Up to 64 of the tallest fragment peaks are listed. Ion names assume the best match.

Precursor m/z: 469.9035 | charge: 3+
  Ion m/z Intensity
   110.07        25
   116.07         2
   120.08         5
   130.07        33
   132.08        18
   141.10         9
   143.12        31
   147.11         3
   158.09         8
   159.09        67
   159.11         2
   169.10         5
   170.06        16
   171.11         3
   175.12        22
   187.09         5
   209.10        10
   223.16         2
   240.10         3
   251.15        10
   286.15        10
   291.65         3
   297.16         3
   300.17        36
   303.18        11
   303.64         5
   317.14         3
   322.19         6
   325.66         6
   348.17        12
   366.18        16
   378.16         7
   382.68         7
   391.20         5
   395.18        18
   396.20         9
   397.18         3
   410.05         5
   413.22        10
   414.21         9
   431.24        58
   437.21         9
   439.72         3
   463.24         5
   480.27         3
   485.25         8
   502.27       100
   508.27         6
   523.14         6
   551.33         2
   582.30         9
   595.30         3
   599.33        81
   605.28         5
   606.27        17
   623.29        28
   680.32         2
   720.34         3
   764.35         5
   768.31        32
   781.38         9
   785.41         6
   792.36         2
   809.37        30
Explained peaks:
175.12 → y1 +R
303.18 → y2 +Q
431.24 → y3 +Q
502.27 → y4 +A
599.33 → y5 +P
300.17 → y5^2
785.41 → y6 +W
395.18 → b3 +WAH
508.27 → b4 +L
623.29 → b5 +D
809.37 → b6 +W
158.09 → y1-NH3
286.15 → y2-NH3
413.22 → y3-H2O
414.21 → y3-NH3
485.25 → y4-NH3
582.30 → y5-NH3
291.65 → y5-NH3^2
605.28 → b5-H2O
480.27 → a4
595.30 → a5
781.38 → a6
141.10 → int. PA-CO
169.10 → int. PA
209.10 → int. AH
223.16 → int. HL-CO
251.15 → int. HL
297.16 → int. PAQ
322.19 → int. AHL
366.18 → int. HLD
437.21 → int. AHLD
110.07 → imm(H)
159.09 → imm(W)
Likeliest peptide: WAHLDWPAQQR [firm]
Chemical formula: C65H90N20O16
Precursor mass error: +3.1 ppm
Explained intensity: 71%
Backbone bonds with an ion: 8 of 10
Source protein: Perilipin-5 (PLIN5, Q00G26)
Residues: 407-417
Protein's organism: Homo sapiens
Residues whose order the peaks leave open: W1-H3

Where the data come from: organism=Homo sapiens. Proteolysis: trypsin. Acquired with HCD fragmentation.